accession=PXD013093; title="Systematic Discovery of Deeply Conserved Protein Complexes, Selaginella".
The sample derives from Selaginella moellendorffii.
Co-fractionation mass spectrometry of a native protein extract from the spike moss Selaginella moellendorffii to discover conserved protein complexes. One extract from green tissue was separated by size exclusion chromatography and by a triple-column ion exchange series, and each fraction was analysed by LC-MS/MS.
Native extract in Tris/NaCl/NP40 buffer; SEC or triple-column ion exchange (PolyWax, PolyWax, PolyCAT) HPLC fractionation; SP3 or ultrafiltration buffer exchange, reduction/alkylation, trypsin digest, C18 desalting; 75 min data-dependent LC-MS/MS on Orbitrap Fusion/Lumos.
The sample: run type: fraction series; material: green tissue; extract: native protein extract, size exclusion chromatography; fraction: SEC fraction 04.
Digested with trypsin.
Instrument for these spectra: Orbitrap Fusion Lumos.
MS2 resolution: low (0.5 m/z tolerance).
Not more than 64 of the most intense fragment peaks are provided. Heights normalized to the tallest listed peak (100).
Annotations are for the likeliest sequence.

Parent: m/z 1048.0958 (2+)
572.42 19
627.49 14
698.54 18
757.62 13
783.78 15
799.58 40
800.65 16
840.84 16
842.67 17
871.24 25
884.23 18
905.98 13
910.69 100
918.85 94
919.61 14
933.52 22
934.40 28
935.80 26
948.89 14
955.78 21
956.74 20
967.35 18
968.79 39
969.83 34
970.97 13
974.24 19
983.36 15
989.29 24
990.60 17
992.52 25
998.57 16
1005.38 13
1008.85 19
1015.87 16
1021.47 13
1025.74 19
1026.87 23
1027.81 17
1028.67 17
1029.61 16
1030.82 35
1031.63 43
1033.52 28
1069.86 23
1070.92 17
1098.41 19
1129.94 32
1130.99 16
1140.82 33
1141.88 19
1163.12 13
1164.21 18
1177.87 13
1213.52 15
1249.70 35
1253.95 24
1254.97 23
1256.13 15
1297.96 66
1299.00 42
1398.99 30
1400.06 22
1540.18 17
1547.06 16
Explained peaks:
757.62 y_7
968.79 y_9 +PN
1069.86 y_10 +T
1140.82 y_11 +A
1253.95 y_12 +I
842.67 b_7
955.78 b_8 +I
1026.87 b_9 +A
1008.85 b_9-H2O
1027.81 b_9 iso1
1070.92 y_10 iso1
1141.88 y_11 iso1
1254.97 y_12 iso1
Top hit: IYPQLQVIATPNAEPILSK, 90%
Mods: none; Formula: C97H159N23O28; Calculated monoisotopic mass: 2094.1725 Da; Cleavages seen: 5 of 18; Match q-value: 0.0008; Order not fixed by the main ion series: I1-V7, P11-N12, A13-K19